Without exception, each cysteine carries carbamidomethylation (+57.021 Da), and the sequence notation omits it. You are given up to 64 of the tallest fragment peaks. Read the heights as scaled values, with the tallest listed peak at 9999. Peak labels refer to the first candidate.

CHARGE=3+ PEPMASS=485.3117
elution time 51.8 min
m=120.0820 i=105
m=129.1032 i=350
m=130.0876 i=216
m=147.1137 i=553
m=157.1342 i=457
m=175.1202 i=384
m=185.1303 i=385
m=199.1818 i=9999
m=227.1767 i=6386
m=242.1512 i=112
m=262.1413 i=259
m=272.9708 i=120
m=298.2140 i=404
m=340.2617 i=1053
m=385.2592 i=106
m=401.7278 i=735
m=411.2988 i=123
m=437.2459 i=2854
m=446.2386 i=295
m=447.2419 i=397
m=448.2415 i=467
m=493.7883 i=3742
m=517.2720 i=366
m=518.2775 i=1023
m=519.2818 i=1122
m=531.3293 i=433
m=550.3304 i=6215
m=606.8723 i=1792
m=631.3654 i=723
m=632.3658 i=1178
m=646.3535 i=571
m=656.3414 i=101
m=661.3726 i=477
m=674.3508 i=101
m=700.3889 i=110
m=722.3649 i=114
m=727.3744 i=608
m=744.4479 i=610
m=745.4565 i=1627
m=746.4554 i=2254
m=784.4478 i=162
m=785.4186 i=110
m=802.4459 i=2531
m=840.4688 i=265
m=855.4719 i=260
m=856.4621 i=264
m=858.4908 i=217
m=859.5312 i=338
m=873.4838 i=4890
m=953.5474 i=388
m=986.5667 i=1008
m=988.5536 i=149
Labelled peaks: {"y1-H2O": 129.1032, "y1-NH3": 130.0876, "y1": 147.1137, "int. LA-CO": 157.1342, "int. LA": 185.1303, "int. LL-CO": 199.1818, "int. LL": 227.1767, "int. LAG": 242.1512, "y2": 262.1413, "int. LLA": 298.2140, "int. LLL": 340.2617, "y7(2+)": 401.7278, "int. LLLA": 411.2988, "y8(2+)": 437.2459, "y9(2+)": 493.7883, "y4": 531.3293, "y10(2+)": 550.3304, "y11(2+)": 606.8723, "y5": 646.3535, "y7-NH3": 785.4186, "y7": 802.4459, "y8-H2O": 855.4719, "y8-NH3": 856.4621, "y8": 873.4838, "y9": 986.5667}
Match: KLLLLAGVDRLDK (99%)
Formula: C66H120N18O18
Calculated monoisotopic mass: 1452.9028 Da
Backbone bonds with an ion: 9 of 12
Protein match: Protein phosphatase methylesterase 1 (PPME1, Q9Y570)
Residues: 316-328
Order taken from the database: K1-L2, G7-V8, R10-L11

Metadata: Organism of origin: Homo sapiens. How were the ions fragmented? By HCD.